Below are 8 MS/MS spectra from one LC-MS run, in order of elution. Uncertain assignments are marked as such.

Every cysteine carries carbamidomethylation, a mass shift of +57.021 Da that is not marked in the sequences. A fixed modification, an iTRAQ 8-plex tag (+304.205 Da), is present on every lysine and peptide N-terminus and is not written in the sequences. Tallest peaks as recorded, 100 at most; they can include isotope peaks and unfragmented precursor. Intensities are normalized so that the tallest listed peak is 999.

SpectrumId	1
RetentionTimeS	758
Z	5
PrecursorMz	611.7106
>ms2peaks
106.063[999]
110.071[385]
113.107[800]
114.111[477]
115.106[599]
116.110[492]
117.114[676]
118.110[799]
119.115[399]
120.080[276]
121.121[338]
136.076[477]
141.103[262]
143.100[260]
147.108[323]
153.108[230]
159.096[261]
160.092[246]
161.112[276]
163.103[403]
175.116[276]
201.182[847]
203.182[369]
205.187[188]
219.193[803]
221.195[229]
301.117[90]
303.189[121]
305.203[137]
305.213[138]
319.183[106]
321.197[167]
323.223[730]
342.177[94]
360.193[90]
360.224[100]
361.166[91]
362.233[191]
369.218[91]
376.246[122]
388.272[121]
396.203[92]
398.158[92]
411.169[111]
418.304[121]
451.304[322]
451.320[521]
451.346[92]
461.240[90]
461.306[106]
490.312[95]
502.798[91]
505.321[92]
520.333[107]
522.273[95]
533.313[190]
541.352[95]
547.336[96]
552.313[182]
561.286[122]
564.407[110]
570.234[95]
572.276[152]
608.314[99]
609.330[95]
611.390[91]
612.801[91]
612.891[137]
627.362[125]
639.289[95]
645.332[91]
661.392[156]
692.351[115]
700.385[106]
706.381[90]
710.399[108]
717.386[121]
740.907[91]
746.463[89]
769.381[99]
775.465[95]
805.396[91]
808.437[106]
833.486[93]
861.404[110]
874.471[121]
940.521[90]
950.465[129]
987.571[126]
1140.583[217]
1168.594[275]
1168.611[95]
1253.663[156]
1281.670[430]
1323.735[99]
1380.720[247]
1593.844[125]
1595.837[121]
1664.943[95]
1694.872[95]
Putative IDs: no reliable match

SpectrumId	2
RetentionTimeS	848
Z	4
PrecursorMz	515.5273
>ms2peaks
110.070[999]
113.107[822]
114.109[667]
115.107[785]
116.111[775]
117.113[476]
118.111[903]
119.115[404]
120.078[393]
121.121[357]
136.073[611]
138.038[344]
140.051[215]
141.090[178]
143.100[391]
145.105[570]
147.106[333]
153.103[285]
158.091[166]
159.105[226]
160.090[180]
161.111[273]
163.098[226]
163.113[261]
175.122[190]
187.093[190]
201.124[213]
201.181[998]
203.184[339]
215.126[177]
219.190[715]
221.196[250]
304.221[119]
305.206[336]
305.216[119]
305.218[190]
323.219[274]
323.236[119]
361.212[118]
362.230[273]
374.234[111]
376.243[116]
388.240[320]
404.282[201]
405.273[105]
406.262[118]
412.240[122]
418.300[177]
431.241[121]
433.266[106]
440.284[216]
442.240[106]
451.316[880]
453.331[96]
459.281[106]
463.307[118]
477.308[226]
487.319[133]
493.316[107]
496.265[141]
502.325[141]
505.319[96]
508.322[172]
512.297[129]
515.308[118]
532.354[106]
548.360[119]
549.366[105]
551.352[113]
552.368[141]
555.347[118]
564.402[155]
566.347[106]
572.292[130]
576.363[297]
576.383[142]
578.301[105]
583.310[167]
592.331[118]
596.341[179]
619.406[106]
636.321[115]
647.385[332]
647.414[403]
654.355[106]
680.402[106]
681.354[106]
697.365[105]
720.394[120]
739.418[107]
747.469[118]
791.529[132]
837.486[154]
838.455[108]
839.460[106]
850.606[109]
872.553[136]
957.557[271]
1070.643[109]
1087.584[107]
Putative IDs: not identified

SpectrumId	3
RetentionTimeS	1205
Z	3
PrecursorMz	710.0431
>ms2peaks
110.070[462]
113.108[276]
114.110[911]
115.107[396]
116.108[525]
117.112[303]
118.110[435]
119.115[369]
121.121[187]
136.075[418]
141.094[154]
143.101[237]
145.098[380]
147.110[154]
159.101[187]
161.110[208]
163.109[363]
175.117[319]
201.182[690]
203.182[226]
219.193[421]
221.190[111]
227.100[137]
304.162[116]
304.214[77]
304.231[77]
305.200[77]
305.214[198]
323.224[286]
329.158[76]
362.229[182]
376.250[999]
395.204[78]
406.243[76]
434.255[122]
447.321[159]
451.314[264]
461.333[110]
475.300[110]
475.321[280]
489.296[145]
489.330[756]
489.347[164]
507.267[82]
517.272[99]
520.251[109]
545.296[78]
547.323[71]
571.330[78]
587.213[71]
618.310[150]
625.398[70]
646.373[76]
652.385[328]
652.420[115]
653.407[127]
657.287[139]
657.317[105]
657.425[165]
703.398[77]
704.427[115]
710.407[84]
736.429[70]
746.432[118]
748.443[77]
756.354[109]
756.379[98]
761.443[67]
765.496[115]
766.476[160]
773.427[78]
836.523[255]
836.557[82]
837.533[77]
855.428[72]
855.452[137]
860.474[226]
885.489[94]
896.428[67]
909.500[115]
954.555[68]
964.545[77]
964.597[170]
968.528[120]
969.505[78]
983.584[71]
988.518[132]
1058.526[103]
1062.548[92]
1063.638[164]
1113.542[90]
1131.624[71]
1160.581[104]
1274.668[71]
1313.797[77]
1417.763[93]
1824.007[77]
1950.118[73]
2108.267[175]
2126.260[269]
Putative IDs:
1. GLPMAGDDVIVVHSEER | fairly confident, 85%
Modifications: only the fixed ones; Theoretical neutral mass: 2127.0937 Da; Order not fixed by the main ion series: P3-M4, A5-V9, H13-E15
Annotated peaks:
175.117 → y1
304.162 → y2
657.287 → y5
756.354 → y6
855.428 → y7
968.528 → y8
362.229 → b1
475.321 → b2
703.398 → b4
1160.581 → b9
447.321 → a2
110.070 → Imm-H
113.108 → reporter ion
114.110 → reporter ion
115.107 → reporter ion
116.108 → reporter ion
117.112 → reporter ion
118.110 → reporter ion
119.115 → reporter ion
121.121 → reporter ion

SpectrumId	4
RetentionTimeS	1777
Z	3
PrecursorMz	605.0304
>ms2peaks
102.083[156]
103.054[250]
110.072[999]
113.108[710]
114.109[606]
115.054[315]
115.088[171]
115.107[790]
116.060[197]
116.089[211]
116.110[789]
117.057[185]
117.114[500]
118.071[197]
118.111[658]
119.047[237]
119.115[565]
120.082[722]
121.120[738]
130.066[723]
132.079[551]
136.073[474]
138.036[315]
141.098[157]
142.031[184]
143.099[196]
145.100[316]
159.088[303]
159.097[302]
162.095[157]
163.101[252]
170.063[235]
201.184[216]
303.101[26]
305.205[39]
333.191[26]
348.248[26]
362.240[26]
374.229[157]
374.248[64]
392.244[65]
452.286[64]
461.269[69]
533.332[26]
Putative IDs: none found

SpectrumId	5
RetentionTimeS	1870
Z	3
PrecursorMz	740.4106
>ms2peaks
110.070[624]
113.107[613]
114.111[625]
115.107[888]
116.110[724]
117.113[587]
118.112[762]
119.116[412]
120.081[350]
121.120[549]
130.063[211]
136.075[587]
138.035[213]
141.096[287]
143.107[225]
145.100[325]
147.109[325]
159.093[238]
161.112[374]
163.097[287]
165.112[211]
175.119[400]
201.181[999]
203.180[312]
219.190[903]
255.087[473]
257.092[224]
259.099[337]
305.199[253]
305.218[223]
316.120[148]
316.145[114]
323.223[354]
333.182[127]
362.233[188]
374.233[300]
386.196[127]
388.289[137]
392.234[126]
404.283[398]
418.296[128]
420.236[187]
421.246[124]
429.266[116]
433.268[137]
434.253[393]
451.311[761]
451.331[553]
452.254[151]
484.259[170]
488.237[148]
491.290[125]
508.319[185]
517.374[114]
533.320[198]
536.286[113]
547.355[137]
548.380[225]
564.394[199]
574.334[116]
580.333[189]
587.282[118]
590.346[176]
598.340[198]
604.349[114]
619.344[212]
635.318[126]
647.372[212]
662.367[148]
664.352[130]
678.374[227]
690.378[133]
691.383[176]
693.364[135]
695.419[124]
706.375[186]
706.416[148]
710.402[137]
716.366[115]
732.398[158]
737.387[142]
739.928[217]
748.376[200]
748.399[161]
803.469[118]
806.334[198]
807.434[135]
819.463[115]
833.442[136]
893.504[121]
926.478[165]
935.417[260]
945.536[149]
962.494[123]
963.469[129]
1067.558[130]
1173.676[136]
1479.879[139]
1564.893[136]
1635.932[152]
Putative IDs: not identified

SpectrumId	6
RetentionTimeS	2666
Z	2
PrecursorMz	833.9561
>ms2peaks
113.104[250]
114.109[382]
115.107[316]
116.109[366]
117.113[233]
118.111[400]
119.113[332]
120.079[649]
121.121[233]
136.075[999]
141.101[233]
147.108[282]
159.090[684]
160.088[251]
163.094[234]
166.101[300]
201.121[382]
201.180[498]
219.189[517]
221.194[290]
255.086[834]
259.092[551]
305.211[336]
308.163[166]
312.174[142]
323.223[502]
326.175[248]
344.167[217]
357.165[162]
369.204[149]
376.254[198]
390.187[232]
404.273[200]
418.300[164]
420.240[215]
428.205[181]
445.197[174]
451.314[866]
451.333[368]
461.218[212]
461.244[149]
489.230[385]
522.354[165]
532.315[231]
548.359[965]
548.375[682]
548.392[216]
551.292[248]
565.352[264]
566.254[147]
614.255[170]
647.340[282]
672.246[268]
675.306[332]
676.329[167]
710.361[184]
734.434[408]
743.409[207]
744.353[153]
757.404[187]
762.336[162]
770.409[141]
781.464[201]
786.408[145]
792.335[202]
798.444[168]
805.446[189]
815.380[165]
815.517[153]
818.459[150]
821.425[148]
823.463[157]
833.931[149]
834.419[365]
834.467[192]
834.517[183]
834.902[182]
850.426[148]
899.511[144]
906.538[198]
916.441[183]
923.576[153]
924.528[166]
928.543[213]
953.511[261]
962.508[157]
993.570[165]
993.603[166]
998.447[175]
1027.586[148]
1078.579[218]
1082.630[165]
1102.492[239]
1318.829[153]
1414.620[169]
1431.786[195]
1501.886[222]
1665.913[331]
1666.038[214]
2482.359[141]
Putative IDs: none found

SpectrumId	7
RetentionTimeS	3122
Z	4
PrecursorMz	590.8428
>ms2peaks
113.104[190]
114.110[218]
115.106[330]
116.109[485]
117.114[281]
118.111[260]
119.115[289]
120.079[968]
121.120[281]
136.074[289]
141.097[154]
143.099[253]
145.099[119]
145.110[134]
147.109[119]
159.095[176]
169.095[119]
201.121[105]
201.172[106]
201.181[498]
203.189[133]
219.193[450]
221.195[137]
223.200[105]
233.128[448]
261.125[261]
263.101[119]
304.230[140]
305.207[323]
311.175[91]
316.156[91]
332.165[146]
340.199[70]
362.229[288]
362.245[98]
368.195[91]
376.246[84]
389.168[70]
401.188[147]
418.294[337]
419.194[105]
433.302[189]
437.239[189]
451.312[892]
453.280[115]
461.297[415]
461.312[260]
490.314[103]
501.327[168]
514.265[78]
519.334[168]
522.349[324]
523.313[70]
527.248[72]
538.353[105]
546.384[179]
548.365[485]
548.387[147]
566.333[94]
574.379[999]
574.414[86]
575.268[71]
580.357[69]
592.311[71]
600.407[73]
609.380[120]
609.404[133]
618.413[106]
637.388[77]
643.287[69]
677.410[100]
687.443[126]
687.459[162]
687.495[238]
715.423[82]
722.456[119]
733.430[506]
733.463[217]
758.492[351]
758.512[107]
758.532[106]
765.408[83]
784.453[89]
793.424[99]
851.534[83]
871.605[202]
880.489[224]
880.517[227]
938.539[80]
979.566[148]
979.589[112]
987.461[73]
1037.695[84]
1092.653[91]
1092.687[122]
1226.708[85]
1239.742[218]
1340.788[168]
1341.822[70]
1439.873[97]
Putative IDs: not identified

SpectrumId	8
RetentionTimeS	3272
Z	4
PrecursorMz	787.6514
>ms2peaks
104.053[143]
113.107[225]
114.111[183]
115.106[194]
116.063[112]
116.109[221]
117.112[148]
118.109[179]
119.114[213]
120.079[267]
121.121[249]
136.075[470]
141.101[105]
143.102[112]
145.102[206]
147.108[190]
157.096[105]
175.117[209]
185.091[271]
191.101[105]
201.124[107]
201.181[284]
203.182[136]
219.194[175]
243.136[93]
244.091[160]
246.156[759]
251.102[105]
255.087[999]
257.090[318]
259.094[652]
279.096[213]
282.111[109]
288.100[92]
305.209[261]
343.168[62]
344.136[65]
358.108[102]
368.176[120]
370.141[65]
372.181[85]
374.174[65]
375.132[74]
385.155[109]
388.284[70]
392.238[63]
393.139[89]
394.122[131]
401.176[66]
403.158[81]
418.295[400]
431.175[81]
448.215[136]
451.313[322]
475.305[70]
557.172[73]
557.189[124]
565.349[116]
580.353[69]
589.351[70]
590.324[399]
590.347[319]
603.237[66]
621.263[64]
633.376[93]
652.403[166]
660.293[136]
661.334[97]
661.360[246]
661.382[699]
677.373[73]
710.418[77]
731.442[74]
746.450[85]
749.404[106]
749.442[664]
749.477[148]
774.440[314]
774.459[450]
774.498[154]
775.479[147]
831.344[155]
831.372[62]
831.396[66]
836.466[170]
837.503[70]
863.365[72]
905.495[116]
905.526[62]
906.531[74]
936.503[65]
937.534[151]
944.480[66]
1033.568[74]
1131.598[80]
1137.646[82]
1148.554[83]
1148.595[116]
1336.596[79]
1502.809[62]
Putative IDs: unknown

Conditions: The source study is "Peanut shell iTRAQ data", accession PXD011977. The biological material was derived from Arachis hypogaea. Digestion: trypsin. The data come from TripleTOF 5600.